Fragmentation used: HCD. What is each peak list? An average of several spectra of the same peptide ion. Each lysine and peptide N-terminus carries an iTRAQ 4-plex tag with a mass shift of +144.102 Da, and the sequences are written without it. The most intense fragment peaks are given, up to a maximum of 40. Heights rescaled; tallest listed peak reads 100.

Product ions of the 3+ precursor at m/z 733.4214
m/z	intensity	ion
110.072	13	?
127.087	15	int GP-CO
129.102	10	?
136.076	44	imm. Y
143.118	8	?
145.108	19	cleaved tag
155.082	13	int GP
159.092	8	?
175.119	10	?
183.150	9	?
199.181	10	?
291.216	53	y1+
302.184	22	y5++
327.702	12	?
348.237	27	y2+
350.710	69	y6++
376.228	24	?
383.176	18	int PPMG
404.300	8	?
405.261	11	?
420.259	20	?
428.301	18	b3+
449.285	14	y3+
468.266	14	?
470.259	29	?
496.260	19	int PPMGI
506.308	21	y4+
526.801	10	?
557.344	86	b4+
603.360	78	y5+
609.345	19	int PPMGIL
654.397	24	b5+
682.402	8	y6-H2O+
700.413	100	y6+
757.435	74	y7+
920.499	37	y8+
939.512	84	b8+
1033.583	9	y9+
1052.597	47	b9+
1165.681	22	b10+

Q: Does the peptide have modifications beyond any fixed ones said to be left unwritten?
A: Nope.

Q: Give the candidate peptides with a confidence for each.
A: IGIEPPMGILIYGPPGTGK
Confidence: 0.99
Could also be: -

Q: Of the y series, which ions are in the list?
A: y1, y2, y3, y4, y5, y6, y7, y8 and y9.